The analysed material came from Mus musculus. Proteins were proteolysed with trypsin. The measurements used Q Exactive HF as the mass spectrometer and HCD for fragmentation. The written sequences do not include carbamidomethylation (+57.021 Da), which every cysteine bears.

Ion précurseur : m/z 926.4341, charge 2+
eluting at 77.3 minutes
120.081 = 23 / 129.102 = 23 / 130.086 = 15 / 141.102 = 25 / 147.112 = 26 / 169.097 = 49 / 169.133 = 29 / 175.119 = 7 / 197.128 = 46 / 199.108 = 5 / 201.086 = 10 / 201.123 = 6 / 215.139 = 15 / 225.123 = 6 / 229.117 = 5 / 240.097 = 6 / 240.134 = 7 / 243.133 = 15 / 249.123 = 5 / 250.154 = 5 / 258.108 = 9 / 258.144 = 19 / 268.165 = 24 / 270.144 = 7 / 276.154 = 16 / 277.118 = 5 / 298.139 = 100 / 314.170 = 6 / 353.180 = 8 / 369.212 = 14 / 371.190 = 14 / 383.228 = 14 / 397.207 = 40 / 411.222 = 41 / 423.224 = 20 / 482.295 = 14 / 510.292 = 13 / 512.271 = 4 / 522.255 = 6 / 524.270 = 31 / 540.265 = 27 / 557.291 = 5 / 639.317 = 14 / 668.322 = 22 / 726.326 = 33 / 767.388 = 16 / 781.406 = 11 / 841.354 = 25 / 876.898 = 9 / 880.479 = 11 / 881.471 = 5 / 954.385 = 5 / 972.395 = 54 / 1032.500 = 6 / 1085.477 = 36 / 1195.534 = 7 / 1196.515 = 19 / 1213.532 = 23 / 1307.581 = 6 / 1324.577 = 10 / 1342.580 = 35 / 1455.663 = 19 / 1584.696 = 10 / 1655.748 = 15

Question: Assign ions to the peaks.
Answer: 147.11 (y1+), 276.15 (y2+), 423.22 (y3+), 524.27 (y4+), 726.33 (y6+), 841.35 (y7+), 972.40 (y8+), 1085.48 (y9+), 1213.53 (y10+), 1342.58 (y11+), 1455.66 (y12+), 1584.70 (y13+), 1655.75 (y14+), 876.90 (y15++), 197.13 (b2+), 268.17 (b3+), 397.21 (b4+), 510.29 (b5+), 767.39 (b7+), 880.48 (b8+), 129.10 (y1-H2O+), 130.09 (y1-NH3+), 258.14 (y2-H2O+), 954.39 (y8-H2O+), 1195.53 (y10-H2O+), 1196.52 (y10-NH3+), 1324.58 (y11-H2O+), 250.15 (b3-H2O+), 169.13 (a2+), 369.21 (a4+), 482.30 (a5+), 141.10 (internal-PA-CO), 169.10 (internal-PA), 201.09 (internal-AE), 215.14 (internal-EL-CO), 225.12 (internal-EL-H2O), 240.10 (internal-EQ-H2O), 243.13 (internal-EL), 249.12 (internal-TF), 258.11 (internal-EQ), 277.12 (internal-FE), 298.14 (internal-PAE), 314.17 (internal-AEL), 353.18 (internal-LEQ-H2O), 371.19 (internal-LEQ), 411.22 (internal-PAEL), 540.27 (internal-PAELE), 668.32 (internal-PAELEQ), 120.08 (F immonium)

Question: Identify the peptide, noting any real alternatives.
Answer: VPAELEQIMDSDTFEK
Estimated probability: 0.99

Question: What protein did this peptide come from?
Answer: CAAX prenyl protease 1 homolog (Zmpste24, Q80W54), residues 51 to 66.